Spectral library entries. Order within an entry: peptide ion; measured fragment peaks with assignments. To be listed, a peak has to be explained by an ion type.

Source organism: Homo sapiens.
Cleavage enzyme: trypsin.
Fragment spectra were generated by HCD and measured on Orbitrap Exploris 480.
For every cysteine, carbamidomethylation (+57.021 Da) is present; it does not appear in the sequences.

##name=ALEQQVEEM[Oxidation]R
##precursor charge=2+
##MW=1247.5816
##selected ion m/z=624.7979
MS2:
mz:157.134 ab:999 "a2"
mz:580.243 ab:626 "y4"
mz:185.129 ab:613 "b2"
mz:679.309 ab:570 "y5"
mz:240.099 ab:468 "int EQ-H2O"
mz:743.371 ab:429 "y6-CH4SO"
mz:615.311 ab:421 "y5-CH4SO"
mz:1000.481 ab:350 "y8-CH4SO"
mz:807.372 ab:307 "y6"
mz:516.244 ab:307 "y4-CH4SO"
mz:368.159 ab:304 "int EQQ-H2O"
mz:871.435 ab:300 "y7-CH4SO"
mz:935.432 ab:298 "y7"
mz:451.199 ab:248 "y3"
mz:322.154 ab:236 "y2"
mz:175.121 ab:179 "y1"
mz:459.206 ab:170 "y7-H2O++"
mz:1064.469 ab:166 "y8"
mz:258.109 ab:150 "int EQ"
mz:258.157 ab:146 "y2-CH4SO"
mz:314.173 ab:138 "b3"
mz:387.199 ab:135 "y3-CH4SO"
mz:918.399 ab:133 "y7-NH3"
mz:257.126 ab:111 "int QQ"
mz:790.347 ab:102 "y6-NH3"
mz:243.135 ab:92 "int LE"
mz:442.232 ab:73 "b4"
mz:468.213 ab:72 "y7++"
mz:386.169 ab:61 "int EQQ"
mz:395.184 ab:54 "y6-H2O++"
Match confidence: high

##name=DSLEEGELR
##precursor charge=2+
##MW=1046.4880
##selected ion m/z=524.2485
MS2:
mz:732.353 ab:999 "y6"
mz:603.312 ab:746 "y5"
mz:474.267 ab:421 "y4"
mz:288.204 ab:325 "y2"
mz:845.438 ab:295 "y7"
mz:298.141 ab:287 "b3-H2O"
mz:175.119 ab:276 "y1"
mz:175.072 ab:210 "a2"
mz:714.345 ab:194 "y6-H2O"
mz:203.068 ab:193 "b2"
mz:201.124 ab:137 "int SL"
mz:215.140 ab:133 "int LE-CO"
mz:173.130 ab:129 "int SL-CO"
mz:243.136 ab:127 "int LE"
mz:585.301 ab:110 "y5-H2O"
mz:185.056 ab:86 "b2-H2O"
mz:158.093 ab:69 "y1-NH3"
Match confidence: fairly high

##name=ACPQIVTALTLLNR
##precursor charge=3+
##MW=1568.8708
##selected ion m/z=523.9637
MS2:
mz:616.377 ab:999 "y5"
mz:226.119 ab:760 "int PQ"
mz:402.249 ab:554 "y3"
mz:339.202 ab:509 "int PQI"
mz:515.331 ab:507 "y4"
mz:187.145 ab:456 "int LT-CO"
mz:232.077 ab:346 "b2"
mz:901.537 ab:323 "y8"
mz:729.469 ab:320 "y6"
mz:800.496 ab:308 "y7"
mz:204.081 ab:260 "a2"
mz:175.119 ab:251 "y1"
mz:570.276 ab:218 "b5"
mz:215.140 ab:174 "int LT"
mz:173.093 ab:162 "int TA"
mz:198.125 ab:149 "int PQ-CO"
mz:712.442 ab:148 "y6-NH3"
Match confidence: high